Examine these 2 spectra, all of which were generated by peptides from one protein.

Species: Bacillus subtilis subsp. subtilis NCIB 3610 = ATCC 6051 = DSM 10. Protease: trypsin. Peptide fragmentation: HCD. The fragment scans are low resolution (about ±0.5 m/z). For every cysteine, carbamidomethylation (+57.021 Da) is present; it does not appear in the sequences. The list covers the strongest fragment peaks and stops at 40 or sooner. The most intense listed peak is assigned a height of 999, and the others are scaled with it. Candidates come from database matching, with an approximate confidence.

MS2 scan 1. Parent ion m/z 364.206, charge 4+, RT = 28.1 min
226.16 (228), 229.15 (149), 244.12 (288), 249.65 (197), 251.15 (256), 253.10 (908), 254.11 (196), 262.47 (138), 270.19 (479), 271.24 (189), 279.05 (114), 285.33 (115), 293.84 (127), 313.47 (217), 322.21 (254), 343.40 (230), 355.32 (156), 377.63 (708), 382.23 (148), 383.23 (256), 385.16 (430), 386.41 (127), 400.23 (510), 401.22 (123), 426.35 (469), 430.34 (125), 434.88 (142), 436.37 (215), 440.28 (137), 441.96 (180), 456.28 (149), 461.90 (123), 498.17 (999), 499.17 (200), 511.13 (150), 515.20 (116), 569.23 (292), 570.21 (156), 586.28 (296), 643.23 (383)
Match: LRLDANQGWRPK
P(correct): 99%
Alternative assignments: nothing close
Peaks accounted for: 244.12 y2, 400.23 y3, 586.28 y4, 643.23 y5, 386.41 y6^2, 270.19 b2, 383.23 b3, 498.17 b4, 249.65 b4^2, 285.33 b5^2, 434.88 b8^2, 382.23 y3-H2O, 253.10 b2-NH3, 569.23 b5 or y4-NH3, 401.22 y3 iso1, 499.17 b4 iso1

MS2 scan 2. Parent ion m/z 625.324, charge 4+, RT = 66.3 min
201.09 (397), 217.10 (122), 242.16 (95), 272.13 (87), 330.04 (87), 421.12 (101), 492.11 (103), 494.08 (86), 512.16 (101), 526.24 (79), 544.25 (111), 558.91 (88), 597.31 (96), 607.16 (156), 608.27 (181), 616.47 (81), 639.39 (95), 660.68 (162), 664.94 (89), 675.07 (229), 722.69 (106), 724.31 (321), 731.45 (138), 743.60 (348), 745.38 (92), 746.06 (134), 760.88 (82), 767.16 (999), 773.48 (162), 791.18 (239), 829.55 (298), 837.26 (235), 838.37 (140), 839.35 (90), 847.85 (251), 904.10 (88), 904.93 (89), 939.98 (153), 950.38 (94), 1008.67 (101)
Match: SLAGYEAILHDIQHLLTGNM[Oxidation]SAK
P(correct): 99%
Alternative assignments: nothing close
Peaks accounted for: 724.31 y7, 837.26 y8, 950.38 y9, 544.25 y10^2, 608.27 y11^2, 664.94 y12^2, 722.69 y13^2, 791.18 y14^2, 847.85 y15^2, 904.10 y16^2, 939.98 y17^2, 767.16 y21^3, 201.09 b2, 272.13 b3, 492.11 b5, 838.37 y8 iso1

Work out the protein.
L-Ala-D/L-Glu epimerase (ykfB, O34508).

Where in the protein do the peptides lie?
SLAGYEAILHDIQHLLTGNMSAK (78-100), LRLDANQGWRPK (188-199).

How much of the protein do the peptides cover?
Sequence coverage: 35/366 residues, 10%.